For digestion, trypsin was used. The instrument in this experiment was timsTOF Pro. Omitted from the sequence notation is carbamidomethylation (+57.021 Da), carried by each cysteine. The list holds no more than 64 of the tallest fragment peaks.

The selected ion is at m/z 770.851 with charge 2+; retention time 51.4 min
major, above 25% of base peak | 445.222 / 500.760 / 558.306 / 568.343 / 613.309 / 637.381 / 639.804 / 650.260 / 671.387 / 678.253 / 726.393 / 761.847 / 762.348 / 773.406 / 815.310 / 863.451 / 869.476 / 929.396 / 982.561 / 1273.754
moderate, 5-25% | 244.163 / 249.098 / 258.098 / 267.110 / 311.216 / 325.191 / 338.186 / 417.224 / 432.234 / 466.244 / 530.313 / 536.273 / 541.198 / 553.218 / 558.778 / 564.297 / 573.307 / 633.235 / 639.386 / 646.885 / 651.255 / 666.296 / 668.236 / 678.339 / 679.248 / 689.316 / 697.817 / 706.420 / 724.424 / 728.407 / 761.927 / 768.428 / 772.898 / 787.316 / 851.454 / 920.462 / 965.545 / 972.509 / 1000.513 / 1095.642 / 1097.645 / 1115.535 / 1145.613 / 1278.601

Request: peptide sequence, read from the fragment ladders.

Since the precursor at m/z 770.851 has charge 2+, its neutral mass is 1539.687 Da.

From the C-terminus, the y series, with water plus one proton (19.018) as its origin:
y2 338.186: +319.168 = a gap, perhaps R + Y
y3 466.244: +128.058 = Q
y4 613.309: +147.065 = F
y5 726.393: +113.084 = L/I
y6 863.451: +137.058 = H
y7 1000.513: +137.062 = H
y8 1115.535: +115.022 = D
y9 1278.601: +163.066 = Y
From: last y ion; to: whole peptide (MH+); difference: 262.09 = a gap, perhaps D + F, or M + M

b ladder (N-terminus first), start = proton (1.007):
b? 541.198: +540.191 = residues left unassigned
b? 678.253: +137.055 = H
b? 815.310: +137.057 = H

Putting the steps together: (262.09 Da)YDHHLFQ(319.168 Da). This is not a full sequence. Read L as L or I.

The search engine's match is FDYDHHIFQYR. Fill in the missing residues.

262.09 Da is FD, whose residues add up to 262.095.
319.168 Da is YR, whose residues add up to 319.164.
Total: 1539.690 Da calculated, 1539.687 Da from the precursor.

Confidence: 0.99
Assigned peaks:
y2	338.186
y6 2+	432.234
y3	466.244
y7 2+	500.760
b4	541.198
internal YDHH	553.218
y4	613.309
y9 2+	639.804
a5	650.260
b5	678.253
y5	726.393
parent-H2O 2+	761.847
parent-NH3 2+	762.348
a6	787.316
b6	815.310
y6	863.451
y7	1000.513
y8	1115.535
y9	1278.601